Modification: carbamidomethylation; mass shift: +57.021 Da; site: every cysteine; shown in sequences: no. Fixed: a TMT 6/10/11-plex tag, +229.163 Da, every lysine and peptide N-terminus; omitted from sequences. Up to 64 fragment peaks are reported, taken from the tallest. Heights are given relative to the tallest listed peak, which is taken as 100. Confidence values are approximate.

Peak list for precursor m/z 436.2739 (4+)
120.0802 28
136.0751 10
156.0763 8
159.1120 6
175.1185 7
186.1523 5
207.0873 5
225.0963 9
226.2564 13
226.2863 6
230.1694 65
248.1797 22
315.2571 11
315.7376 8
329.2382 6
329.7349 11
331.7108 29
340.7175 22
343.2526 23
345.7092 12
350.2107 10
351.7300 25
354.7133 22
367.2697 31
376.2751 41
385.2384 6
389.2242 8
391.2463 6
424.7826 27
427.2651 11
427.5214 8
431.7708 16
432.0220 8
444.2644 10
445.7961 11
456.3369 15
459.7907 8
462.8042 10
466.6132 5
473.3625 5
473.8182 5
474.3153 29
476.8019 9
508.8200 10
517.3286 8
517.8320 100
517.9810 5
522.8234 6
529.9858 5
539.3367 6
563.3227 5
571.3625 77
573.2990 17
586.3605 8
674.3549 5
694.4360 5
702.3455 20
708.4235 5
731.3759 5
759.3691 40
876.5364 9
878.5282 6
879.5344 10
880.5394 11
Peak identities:
- y_1, 376.28
- y_2++, 367.27
- y_3++, 424.78
- y_4++, 474.32
- y_5++, 517.83
- y_6++, 586.36
- y_6+++, 391.25
- b_1, 343.25
- b_2, 456.34
- b_3, 571.36
- b_4, 708.42
- b_4++, 354.71
- b_4-H2O++, 345.71
- b_5-H2O++, 389.22
- a_1, 315.26
- p-H2O++++, 431.77
- p-NH3++++, 432.02
- int(HS-H2O), 207.09
- int(HS), 225.10
- intact tag, 230.17
Putative IDs:
1) ILN[Deamidated]HSVDKK, very likely, 85%
2) IIN[Deamidated]HSVDKK, long shot, 15%
Mods: deamidation on N3
Theoretical neutral mass: 1741.0707 Da
Error: -2.4 ppm
Order not fixed by the main ion series: none

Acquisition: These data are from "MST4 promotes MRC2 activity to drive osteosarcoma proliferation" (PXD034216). The sample derives from Homo sapiens. The sample: strain: SaOS-2; material: osteosarcoma cells; tmt mix: MST4 overexpression and empty vector control, three replicates each. Digestion protease: trypsin. The instrument was Orbitrap Fusion, and the fragmentation method was HCD.